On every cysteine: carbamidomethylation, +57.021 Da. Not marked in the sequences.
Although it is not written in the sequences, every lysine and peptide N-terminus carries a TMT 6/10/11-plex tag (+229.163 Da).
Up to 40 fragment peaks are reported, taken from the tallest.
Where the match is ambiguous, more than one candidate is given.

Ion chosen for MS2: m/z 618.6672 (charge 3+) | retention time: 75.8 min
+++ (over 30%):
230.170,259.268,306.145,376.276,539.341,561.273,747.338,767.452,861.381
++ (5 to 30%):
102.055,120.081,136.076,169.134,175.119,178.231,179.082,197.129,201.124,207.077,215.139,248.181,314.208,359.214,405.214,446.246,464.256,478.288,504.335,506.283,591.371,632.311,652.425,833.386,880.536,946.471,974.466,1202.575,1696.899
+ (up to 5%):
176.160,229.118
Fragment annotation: 376.28 [y1], 539.34 [y2], 652.43 [y3], 767.45 [y4], 880.54 [y5], 446.25 [b2], 561.27 [b3], 632.31 [b4], 747.34 [b5], 861.38 [b6], 974.47 [b7], 1202.58 [b9], 833.39 [a6], 946.47 [a7], 201.12 [int ID-CO], 229.12 [int ID], 136.08 [Y immonium], 230.17 [whole tag]
Plausible peptides: {"TDN(+0.98)ADNLIDLYK": 0.99}
Elemental formula: C76[13C]8H134N16[15N]2O28 | Intensity explained: 58% | Bonds covered: 10 of 11 | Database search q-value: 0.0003 | From protein: Glutamyl-tRNA(Gln) amidotransferase subunit A (gatA, O06491) | Location: 333-344 | Stretches of unproven order: T1-D2

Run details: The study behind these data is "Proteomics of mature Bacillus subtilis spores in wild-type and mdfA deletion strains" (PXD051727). Origin (species): Bacillus subtilis PY79. Recorded for this sample: strain: PY79; material: mature spores; extract: high pH reversed-phase peptide fraction; fraction: 1. Enzyme: trypsin. The peptides were measured on Orbitrap Fusion.